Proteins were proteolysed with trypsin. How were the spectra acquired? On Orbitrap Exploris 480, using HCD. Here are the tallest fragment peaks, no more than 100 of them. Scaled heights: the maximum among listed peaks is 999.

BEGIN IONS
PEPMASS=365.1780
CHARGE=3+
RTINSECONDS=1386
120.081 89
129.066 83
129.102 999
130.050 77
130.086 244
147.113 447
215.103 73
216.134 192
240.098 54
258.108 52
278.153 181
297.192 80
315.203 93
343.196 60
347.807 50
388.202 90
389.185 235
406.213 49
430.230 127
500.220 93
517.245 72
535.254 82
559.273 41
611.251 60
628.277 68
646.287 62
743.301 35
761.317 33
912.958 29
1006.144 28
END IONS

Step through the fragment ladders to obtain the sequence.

With m/z 365.1780 and charge 3+, the precursor has a neutral mass of 1092.512 Da.

y series read C-terminus first; origin at water plus a proton (19.018):
y1 147.113: +128.095 = K
y2 278.153: +131.040 = M
y3 406.213: +128.060 = Q
y4 535.254: +129.041 = E
MH+ minus the last y ion: 558.27 = unidentified residues

The b-ion series, read from the N-terminus, with a start of 1.007 (one proton):
b2 216.134: +215.127 = a gap consistent with K + S
b3 315.203: +99.069 = V
b4 430.230: +115.027 = D
b5 559.273: +129.043 = E

Partial sequence: <gap 215.127>VDEEQMK.

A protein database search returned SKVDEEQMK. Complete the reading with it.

215.127 = SK (calculated 215.127)
Whole peptide: calculated 1092.512 Da, measured 1092.512.

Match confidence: 99%
What each peak is: 129.102 y1-H2O; 147.113 y1; 130.086 y1-NH3; 389.185 y3-NH3; 216.134 b2; 278.153 y2; 430.230 b4; 315.203 b3; 388.202 y3-H2O; 535.254 y4; 297.192 b3-H2O; 215.103 internal-VD; 517.245 y4-H2O; 646.287 y5-H2O; 343.196 internal-KVD; 240.098 internal-EQ-H2O; 258.108 internal-EQ; 406.213 y3; 559.273 b5; 761.317 y6-H2O